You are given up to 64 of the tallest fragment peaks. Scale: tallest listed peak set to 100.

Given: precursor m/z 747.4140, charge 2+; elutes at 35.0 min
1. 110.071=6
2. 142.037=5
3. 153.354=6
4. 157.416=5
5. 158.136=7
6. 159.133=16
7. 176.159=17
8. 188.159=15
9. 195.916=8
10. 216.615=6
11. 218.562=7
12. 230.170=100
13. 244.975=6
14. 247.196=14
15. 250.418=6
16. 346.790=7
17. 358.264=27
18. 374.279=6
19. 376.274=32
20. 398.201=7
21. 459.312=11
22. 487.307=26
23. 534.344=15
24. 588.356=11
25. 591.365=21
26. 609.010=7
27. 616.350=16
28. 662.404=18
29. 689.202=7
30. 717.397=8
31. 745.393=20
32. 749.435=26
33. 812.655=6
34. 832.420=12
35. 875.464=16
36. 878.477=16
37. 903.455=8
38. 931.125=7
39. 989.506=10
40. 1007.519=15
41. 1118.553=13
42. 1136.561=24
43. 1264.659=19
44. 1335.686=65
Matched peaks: [(376.274, "y_1+"), (534.344, "y_3+"), (591.365, "y_4+"), (662.404, "y_5+"), (749.435, "y_6+"), (878.477, "y_7+"), (1007.519, "y_8+"), (1136.561, "y_9+"), (487.307, "b_2+"), (616.350, "b_3+"), (745.393, "b_4+"), (832.420, "b_5+"), (903.455, "b_6+"), (1118.553, "b_9+"), (358.264, "y_1-H2O+"), (989.506, "y_8-H2O+"), (459.312, "a_2+"), (588.356, "a_3+"), (717.397, "a_4+"), (875.464, "a_6+"), (230.170, "tag ion")]
Shortlist:
1) K(+229.16)EEESAGGTK(+229.16): 90%
2) (+229.16)-KEEESAGGTK(+229.16): 5%
PTMs: a TMT 6/10/11-plex tag on K1 and a TMT 6/10/11-plex tag on K10; Molecular formula: C57[13C]8H110N14[15N]2O23; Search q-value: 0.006; Source protein: NEDD8-conjugating enzyme Ubc12 (UBE2M, P61081); Location: 12-21; Species: Homo sapiens; Measured neutral mass: 1492.813 Da

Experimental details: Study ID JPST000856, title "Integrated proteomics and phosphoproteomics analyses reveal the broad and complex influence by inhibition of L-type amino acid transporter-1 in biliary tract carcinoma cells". This one is from Homo sapiens. Sample conditions: strain: KKU-100; material: biliary tract cancer cells; extract: whole proteome. The peptides come from proteins digested with trypsin. Tandem mass spectra were obtained on Q Exactive.